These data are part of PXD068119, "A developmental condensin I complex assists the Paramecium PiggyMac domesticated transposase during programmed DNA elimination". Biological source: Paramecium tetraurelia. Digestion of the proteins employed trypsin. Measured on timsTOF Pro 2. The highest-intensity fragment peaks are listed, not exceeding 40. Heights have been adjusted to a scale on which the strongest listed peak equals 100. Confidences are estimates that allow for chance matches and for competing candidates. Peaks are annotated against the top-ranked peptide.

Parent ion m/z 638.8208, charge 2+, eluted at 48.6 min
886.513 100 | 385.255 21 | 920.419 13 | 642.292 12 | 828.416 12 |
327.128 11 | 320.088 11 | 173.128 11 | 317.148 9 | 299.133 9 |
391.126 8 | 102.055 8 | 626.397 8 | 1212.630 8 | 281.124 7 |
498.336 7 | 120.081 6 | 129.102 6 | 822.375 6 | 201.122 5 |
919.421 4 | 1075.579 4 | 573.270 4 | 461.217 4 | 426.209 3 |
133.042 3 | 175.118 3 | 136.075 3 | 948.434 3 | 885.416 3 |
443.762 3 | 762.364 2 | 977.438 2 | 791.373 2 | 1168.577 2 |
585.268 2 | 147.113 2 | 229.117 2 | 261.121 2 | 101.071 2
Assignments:
175.118  y1 +R
385.255  y3 +PI
498.336  y4 +I
626.397  y5 +Q
886.513  y7 +PY
443.762  y7++
391.126  b4
327.128  b4-CH4SO
261.121  int. PY
320.088  int. N[Deamidated]GM[Oxidation]
101.071  imm. Q
136.075  imm. Y
Possible peptides:
  AN[Deamidated]GM[Oxidation]PYQIPIR	near certain
Modified residues: deamidation on N2 and oxidation on M4 | Elemental formula: C56H89N15O17S | Calculated mass: 1275.6282 Da | Intensity explained: 54% | Bonds covered: 5 of 10 | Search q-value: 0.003 | Precursor neutral mass: 1275.627 Da | Order taken from the database: A1-M4, P5-Y6, P9-I10